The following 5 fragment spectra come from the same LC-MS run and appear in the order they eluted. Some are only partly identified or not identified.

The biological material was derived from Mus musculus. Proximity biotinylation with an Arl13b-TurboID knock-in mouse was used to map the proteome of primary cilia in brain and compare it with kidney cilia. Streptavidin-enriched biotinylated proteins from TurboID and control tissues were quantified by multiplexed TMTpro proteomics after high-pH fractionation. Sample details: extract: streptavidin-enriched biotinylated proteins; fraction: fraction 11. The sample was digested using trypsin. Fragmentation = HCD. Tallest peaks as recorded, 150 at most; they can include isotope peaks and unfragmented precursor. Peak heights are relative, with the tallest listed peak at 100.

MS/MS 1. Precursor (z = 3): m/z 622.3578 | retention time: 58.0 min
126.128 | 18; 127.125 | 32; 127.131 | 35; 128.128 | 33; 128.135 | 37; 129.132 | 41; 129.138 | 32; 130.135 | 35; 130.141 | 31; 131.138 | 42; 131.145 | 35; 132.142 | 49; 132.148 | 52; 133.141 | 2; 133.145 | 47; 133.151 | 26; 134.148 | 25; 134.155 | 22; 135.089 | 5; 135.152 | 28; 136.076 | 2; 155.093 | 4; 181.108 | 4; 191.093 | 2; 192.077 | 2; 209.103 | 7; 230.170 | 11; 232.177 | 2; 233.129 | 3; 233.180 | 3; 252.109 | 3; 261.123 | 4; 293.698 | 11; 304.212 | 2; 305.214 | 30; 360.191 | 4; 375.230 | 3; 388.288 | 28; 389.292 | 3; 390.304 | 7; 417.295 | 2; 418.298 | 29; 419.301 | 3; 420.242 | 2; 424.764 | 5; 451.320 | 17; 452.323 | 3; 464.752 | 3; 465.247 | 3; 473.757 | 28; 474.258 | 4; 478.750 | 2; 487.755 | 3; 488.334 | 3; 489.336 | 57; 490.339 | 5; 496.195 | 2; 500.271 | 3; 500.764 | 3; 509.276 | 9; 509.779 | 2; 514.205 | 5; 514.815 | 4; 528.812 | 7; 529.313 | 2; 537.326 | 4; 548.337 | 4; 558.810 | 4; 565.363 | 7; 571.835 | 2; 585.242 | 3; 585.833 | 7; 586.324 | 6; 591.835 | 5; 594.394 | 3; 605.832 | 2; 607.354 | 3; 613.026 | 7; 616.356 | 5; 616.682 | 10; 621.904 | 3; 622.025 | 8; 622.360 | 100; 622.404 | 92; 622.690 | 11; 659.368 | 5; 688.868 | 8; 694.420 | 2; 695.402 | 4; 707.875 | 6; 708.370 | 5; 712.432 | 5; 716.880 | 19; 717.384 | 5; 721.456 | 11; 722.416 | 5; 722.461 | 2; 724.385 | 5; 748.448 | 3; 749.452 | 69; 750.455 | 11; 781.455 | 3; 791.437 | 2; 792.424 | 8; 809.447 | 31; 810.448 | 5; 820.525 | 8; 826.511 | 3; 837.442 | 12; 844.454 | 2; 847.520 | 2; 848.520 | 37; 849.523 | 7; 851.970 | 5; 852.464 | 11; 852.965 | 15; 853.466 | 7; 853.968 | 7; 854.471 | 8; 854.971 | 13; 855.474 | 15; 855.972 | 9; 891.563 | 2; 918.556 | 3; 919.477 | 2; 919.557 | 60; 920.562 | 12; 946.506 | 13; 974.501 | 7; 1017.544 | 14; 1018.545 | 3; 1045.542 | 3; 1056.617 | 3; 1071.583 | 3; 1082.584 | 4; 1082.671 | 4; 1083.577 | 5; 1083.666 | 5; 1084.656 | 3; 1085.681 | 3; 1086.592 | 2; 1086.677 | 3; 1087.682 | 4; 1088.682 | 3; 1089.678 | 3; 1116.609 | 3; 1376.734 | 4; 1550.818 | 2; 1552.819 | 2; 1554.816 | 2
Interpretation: (tmtpro)-IAPYVAHN(-nh3)FNK(tmtpro) - 0.70
Annotation: y1 = 451.320, y2 = 565.363, y3 = 712.432, y4 = 809.447, y5 = 946.506, y5++ = 473.757, y6 = 1017.544, y6++ = 509.276, y7 = 1116.609, y7++ = 558.810, y9 = 1376.734, y9++ = 688.868, y10++ = 724.385, b1 = 418.298, b2 = 489.336, b4 = 749.452, b5 = 848.520, b6 = 919.557, b7 = 1056.617, b7++ = 528.812, b10++ = 707.875, y2-NH3 = 548.337, y3-H2O = 694.420, y3-NH3 = 695.402, y4-H2O = 791.437, y4-NH3 = 792.424, y5-NH3++ = 465.247, y6-NH3++ = 500.764, a1 = 390.304, a4 = 721.456, a5 = 820.525, a6 = 891.563, precursor-H2O+++ = 616.356, precursor-NH3+++ = 616.682, precursor+++ = 622.360, internal-AH-CO = 181.108, internal-AH = 209.103, internal-PY-CO = 233.129, internal-PY = 261.123, internal-PYV = 360.191, internal-HN(-nh3)FN = 496.195, imm(Y) = 136.076, cleaved tag = 305.214, tag reporter = 126.128, tag reporter = 127.125, tag reporter = 127.131, tag reporter = 128.128, tag reporter = 128.135, tag reporter = 129.132, tag reporter = 129.138, tag reporter = 130.135, tag reporter = 130.141, tag reporter = 131.138, tag reporter = 131.145, tag reporter = 132.142, tag reporter = 132.148, tag reporter = 133.141, tag reporter = 133.145, tag reporter = 133.151, tag reporter = 134.148, tag reporter = 134.155, tag reporter = 135.152, b1 M+1 = 419.301, y1 M+1 = 452.323, y5++ M+1 = 474.258, b2 M+1 = 490.339, y6++ M+1 = 509.779, b7++ M+1 = 529.313, precursor+++ M+1 = 622.690, a4 M+1 = 722.461, b4 M+1 = 750.455, y4 M+1 = 810.448, b5 M+1 = 849.523, b6 M+1 = 920.562, y6 M+1 = 1018.545

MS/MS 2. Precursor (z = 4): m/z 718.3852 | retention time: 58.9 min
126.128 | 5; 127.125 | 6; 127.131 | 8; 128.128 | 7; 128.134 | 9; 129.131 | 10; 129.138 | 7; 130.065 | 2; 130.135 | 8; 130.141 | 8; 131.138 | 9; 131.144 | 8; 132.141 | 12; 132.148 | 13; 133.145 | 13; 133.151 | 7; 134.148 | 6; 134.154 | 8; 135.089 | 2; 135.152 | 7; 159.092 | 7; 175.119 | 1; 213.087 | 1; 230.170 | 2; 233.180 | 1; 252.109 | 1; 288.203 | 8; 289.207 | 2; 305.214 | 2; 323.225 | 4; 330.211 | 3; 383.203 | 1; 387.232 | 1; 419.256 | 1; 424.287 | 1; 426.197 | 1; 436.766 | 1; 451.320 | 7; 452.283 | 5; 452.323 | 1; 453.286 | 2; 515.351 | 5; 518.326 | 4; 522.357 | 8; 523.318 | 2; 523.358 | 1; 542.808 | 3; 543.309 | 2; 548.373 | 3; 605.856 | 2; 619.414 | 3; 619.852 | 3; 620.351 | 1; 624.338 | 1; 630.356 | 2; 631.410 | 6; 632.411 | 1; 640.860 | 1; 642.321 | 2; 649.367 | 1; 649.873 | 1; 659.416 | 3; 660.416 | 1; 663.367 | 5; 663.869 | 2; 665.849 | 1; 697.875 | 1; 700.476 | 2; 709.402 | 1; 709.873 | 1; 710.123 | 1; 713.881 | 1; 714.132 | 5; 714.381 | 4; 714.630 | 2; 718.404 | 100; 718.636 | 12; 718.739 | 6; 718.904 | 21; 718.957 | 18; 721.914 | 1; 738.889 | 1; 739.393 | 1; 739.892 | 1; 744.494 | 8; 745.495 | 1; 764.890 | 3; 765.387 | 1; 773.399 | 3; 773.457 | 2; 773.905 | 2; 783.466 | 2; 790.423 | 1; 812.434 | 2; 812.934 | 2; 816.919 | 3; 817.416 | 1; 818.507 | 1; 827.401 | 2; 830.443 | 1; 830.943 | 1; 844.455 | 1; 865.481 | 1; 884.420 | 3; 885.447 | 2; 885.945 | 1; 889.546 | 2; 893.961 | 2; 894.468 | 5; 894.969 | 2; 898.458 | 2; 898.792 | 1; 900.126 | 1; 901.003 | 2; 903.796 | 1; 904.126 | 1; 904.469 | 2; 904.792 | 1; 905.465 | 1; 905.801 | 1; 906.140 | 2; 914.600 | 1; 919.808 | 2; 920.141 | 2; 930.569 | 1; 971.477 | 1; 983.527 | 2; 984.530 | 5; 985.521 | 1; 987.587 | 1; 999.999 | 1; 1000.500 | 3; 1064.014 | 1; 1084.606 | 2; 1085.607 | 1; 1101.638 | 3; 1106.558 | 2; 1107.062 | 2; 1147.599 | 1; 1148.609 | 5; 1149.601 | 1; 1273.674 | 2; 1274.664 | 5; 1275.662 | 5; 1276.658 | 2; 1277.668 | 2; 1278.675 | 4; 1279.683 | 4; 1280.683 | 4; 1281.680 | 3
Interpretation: (tmtpro)-NVIIWGNHSS(-h2o)TQYPDVNHAK(tmtpro) - 0.80 or (tmtpro)-NVIIWGNHSST(-h2o)QYPDVNHAK(tmtpro) - 0.05
Positional isomers that this scan does not fully resolve.
Annotation under the best match: y1 = 451.320, y2 = 522.357, y3 = 659.416, y3++ = 330.211, y4 = 773.457, y4++ = 387.232, y5++ = 436.766, y7 = 1084.606, y7++ = 542.808, y8++ = 624.338, y10++ = 738.889, y11++ = 773.399, y12++ = 816.919, y13++ = 885.447, y16++ = 1064.014, b1 = 419.256, b2 = 518.326, b3 = 631.410, b4 = 744.494, b5 = 930.569, b6 = 987.587, b7 = 1101.638, b8++ = 619.852, b9++ = 663.367, b10++ = 697.875, b12++ = 812.434, b13++ = 893.961, b15++ = 999.999, b17++ = 1106.558, y11-NH3++ = 764.890, b11-H2O++ = 739.393, precursor-H2O++++ = 713.881, precursor-NH3++++ = 714.132, internal-PD = 213.087, internal-NH = 252.109, internal-PDVN = 426.197, imm(W) = 159.092, cleaved tag = 305.214, tag reporter = 126.128, tag reporter = 127.125, tag reporter = 127.131, tag reporter = 128.128, tag reporter = 128.134, tag reporter = 129.131, tag reporter = 129.138, tag reporter = 130.135, tag reporter = 130.141, tag reporter = 131.138, tag reporter = 131.144, tag reporter = 132.141, tag reporter = 132.148, tag reporter = 133.145, tag reporter = 133.151, tag reporter = 134.148, tag reporter = 134.154, tag reporter = 135.152, y1 M+1 = 452.323, y2 M+1 = 523.358, y7++ M+1 = 543.309, b8++ M+1 = 620.351, b3 M+1 = 632.411, y3 M+1 = 660.416, b9++ M+1 = 663.869, precursor-NH3++++ M+1 = 714.381, precursor-NH3++++ M+2 = 714.630, b11-H2O++ M+1 = 739.892, b4 M+1 = 745.495, y11-NH3++ M+1 = 765.387, y11++ M+1 = 773.905, b12++ M+1 = 812.934, y12++ M+1 = 817.416, y13++ M+1 = 885.945, b15++ M+1 = 1000.500, y7 M+1 = 1085.607, b17++ M+1 = 1107.062

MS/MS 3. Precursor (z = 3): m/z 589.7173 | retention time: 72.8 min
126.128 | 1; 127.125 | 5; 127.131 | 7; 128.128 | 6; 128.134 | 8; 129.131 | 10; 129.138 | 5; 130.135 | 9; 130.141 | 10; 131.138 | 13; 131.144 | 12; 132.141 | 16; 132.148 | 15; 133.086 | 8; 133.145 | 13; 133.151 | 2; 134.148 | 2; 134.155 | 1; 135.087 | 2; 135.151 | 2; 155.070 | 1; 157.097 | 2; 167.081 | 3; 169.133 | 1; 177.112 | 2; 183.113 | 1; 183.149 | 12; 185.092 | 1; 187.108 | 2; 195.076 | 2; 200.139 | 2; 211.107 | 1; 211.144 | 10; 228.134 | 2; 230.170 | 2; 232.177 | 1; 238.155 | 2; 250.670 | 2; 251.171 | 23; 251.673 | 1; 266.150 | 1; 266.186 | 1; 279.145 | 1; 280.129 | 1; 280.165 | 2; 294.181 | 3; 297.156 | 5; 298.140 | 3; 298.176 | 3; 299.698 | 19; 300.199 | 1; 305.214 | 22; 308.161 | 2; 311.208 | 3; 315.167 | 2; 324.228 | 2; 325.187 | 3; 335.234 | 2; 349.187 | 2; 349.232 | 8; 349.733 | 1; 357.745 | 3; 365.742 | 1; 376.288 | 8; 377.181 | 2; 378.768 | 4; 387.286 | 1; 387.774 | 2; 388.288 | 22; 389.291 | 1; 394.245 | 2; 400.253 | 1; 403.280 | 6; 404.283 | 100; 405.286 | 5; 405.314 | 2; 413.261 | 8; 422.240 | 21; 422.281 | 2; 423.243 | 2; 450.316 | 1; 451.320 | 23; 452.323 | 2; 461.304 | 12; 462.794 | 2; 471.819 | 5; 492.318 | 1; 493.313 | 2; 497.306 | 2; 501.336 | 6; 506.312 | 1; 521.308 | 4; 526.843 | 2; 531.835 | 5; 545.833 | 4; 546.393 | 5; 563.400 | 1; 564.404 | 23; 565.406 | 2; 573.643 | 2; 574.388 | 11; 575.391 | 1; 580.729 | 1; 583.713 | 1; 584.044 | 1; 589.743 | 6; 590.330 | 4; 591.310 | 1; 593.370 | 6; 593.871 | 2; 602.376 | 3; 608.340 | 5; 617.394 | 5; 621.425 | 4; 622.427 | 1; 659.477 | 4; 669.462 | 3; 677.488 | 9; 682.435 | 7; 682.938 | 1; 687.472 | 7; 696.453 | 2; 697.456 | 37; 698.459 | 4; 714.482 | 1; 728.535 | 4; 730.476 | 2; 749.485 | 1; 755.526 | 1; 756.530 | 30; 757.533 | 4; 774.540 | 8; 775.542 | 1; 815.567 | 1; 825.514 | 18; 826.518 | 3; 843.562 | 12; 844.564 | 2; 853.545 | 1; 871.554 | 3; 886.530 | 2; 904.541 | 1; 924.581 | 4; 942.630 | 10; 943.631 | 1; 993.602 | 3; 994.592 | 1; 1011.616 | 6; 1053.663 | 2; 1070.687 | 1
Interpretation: (tmtpro)-VPPVQVS(-h2o)PLIK(tmtpro) - 0.85
Annotation: y1 = 451.320, y2 = 564.404, y3 = 677.488, y4 = 774.540, y4++ = 387.774, y5 = 843.562, y5++ = 422.281, y6 = 942.630, y6++ = 471.819, y7 = 1070.687, y10++ = 682.435, b1 = 404.283, b2 = 501.336, b4 = 697.456, b5 = 825.514, b6 = 924.581, b7 = 993.602, y2-H2O = 546.393, y3-H2O = 659.477, y4-H2O = 756.530, y7-NH3 = 1053.663, y7-H2O++ = 526.843, a1 = 376.288, a4 = 669.462, precursor-H2O+++ = 583.713, internal-S(-h2o)P = 167.081, internal-PL-CO = 183.149, internal-VQ-CO = 200.139, internal-PL = 211.144, internal-VQ = 228.134, internal-VS(-h2o)P = 266.150, internal-QVS(-h2o)-H2O = 279.145, internal-S(-h2o)PL = 280.165, internal-PPV = 294.181, internal-QVS(-h2o) = 297.156, internal-PLI = 324.228, internal-PVQ = 325.187, internal-PPVQ = 422.240, internal-PPVQV = 521.308, internal-PPVQVS(-h2o) = 590.330, cleaved tag = 305.214, tag reporter = 126.128, tag reporter = 127.125, tag reporter = 127.131, tag reporter = 128.128, tag reporter = 128.134, tag reporter = 129.131, tag reporter = 129.138, tag reporter = 130.135, tag reporter = 130.141, tag reporter = 131.138, tag reporter = 131.144, tag reporter = 132.141, tag reporter = 132.148, tag reporter = 133.145, tag reporter = 133.151, tag reporter = 134.148, tag reporter = 134.155, tag reporter = 135.151, b1 M+1 = 405.286, internal-PPVQ M+1 = 423.243, y1 M+1 = 452.323, y2 M+1 = 565.406, precursor-H2O+++ M+1 = 584.044, y10++ M+1 = 682.938, b4 M+1 = 698.459, y4-H2O M+1 = 757.533, y4 M+1 = 775.542, b5 M+1 = 826.518, y5 M+1 = 844.564, y6 M+1 = 943.631

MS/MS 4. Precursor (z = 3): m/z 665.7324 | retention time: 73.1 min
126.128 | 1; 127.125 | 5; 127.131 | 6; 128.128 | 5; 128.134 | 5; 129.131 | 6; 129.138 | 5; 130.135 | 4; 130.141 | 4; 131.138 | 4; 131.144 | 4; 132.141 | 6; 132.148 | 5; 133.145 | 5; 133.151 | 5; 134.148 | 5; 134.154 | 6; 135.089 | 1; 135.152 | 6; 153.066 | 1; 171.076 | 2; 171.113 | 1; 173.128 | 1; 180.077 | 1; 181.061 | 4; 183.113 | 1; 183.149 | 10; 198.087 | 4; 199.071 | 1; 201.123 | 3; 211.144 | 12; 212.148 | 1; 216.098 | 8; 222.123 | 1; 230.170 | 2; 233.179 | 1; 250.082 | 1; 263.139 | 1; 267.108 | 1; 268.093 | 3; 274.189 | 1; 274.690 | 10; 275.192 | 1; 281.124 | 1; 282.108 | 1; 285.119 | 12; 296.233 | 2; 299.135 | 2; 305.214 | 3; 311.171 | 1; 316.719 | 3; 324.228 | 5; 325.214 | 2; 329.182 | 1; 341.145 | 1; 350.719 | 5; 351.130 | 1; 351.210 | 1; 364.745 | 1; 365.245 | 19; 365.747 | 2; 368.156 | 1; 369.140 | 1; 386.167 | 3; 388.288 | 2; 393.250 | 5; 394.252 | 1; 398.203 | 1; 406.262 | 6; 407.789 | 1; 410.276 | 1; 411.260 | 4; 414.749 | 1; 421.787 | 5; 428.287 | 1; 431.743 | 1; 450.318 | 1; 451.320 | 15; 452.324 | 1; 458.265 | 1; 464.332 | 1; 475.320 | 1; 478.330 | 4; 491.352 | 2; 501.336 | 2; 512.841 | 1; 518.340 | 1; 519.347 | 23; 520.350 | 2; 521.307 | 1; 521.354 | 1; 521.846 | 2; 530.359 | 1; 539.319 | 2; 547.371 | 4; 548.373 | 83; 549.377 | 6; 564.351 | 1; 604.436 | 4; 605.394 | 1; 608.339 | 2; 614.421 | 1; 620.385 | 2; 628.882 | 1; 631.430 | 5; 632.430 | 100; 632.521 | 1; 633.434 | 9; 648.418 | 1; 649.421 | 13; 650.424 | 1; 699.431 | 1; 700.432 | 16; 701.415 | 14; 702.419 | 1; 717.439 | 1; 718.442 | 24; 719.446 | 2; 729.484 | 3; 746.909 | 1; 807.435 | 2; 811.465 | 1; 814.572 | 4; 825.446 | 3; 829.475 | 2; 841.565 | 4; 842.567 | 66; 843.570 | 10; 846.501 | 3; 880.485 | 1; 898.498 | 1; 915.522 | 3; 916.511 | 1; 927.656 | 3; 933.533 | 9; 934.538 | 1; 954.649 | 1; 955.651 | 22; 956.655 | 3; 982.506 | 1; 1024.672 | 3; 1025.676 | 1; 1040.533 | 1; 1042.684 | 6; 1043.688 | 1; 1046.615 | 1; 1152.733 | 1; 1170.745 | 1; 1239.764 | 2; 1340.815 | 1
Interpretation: none found

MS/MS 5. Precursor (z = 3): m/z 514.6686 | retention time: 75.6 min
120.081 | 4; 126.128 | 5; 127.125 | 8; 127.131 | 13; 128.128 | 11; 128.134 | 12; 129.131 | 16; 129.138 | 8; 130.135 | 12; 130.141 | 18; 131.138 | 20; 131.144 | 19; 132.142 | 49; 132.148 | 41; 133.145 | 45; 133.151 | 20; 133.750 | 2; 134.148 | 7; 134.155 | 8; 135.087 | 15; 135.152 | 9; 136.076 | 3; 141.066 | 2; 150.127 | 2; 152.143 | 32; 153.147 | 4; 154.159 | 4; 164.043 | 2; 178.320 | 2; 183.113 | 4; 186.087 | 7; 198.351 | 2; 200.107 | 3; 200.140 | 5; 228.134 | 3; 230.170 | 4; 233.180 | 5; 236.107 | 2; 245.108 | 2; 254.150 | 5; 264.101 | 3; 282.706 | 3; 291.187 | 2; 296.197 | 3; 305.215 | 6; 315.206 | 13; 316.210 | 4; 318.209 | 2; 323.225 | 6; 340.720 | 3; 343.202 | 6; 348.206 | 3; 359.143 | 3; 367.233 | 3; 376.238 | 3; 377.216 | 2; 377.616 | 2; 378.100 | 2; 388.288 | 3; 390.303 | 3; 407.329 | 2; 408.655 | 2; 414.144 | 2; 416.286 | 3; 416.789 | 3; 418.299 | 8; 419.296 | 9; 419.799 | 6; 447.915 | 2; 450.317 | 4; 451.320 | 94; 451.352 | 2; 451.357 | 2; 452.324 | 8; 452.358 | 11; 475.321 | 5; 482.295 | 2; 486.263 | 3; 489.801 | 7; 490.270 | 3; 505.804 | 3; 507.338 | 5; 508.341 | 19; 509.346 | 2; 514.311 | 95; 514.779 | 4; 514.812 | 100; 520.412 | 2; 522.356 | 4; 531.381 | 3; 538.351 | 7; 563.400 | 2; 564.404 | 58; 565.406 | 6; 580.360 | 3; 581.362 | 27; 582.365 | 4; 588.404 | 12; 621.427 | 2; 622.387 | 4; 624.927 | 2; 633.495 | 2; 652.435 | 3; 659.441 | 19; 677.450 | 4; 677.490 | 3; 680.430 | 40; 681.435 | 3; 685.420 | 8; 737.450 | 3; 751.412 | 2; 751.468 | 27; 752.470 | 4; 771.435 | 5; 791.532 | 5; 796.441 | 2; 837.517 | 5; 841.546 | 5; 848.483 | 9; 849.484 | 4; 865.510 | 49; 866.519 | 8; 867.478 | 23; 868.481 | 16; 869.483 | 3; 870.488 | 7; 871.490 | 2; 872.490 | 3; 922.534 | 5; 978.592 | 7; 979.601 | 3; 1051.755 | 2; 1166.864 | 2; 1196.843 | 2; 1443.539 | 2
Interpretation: (tmtpro)-LYVANLIK(tmtpro) - 0.99
Annotation: y1 = 451.320, y2 = 564.404, y2++ = 282.706, y3 = 677.490, y4 = 791.532, b1 = 418.299, b2 = 581.362, b3 = 680.430, b4 = 751.468, b5 = 865.510, b6 = 978.592, b5-NH3 = 848.483, a1 = 390.303, a3 = 652.435, a5 = 837.517, internal-AN = 186.087, internal-NL-CO = 200.140, internal-NL = 228.134, imm(Y) = 136.076, cleaved tag = 305.215, tag reporter = 126.128, tag reporter = 127.125, tag reporter = 127.131, tag reporter = 128.128, tag reporter = 128.134, tag reporter = 129.131, tag reporter = 129.138, tag reporter = 130.135, tag reporter = 130.141, tag reporter = 131.138, tag reporter = 131.144, tag reporter = 132.142, tag reporter = 132.148, tag reporter = 133.145, tag reporter = 133.151, tag reporter = 134.148, tag reporter = 134.155, tag reporter = 135.152, y1 M+1 = 452.324, y2 M+1 = 565.406, b2 M+1 = 582.365, b3 M+1 = 681.435, b4 M+1 = 752.470, b5-NH3 M+1 = 849.484, b5 M+1 = 866.519, b6 M+1 = 979.601